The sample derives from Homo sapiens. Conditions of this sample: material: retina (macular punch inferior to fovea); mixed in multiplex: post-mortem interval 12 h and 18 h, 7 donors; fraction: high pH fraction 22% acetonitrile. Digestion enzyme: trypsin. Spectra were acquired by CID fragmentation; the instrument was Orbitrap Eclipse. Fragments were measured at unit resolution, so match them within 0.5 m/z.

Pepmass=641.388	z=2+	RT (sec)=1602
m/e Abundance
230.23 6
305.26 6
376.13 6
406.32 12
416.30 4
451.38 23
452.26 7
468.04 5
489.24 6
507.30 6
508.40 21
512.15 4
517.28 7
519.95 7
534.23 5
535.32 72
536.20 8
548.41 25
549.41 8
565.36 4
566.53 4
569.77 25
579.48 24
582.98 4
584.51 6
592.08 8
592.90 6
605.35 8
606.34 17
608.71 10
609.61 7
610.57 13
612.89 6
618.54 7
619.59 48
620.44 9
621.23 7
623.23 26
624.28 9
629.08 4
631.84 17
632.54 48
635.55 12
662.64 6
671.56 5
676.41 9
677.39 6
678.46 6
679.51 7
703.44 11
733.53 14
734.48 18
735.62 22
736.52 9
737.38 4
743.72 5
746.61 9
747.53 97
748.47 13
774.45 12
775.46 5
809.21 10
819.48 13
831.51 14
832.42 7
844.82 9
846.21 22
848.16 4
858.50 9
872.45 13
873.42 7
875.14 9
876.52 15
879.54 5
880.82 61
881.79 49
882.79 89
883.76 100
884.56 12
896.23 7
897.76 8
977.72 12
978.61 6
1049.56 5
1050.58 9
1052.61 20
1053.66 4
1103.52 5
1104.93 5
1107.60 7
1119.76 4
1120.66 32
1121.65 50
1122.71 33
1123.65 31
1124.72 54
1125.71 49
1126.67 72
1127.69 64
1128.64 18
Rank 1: [TMTpro]-TEPAAGK[TMTpro]
Confidence: high
Close rivals: n/a
Formula: C44[13C]14H98N10[15N]4O17 | Theoretical neutral mass: 1280.7585 Da | Explained intensity: 23% | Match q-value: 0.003 | Protein match: CLK4-associating serine/arginine rich protein (CLASRP, Q8N2M8) | Protein positions: 557-563 | Organism: Homo sapiens | Residues whose order the peaks leave open: P3-A4
Ion assignments:
451.38 → y1
508.40 → y2
579.48 → y3
747.53 → y5
876.52 → y6
406.32 → b1
535.32 → b2
703.44 → b4
774.45 → b5
831.51 → b6
517.28 → b2-H2O
507.30 → a2
632.54 → prec-H2O^2+
452.26 → y1 13C
536.20 → b2 13C
748.47 → y5 13C
775.46 → b5 13C
832.42 → b6 13C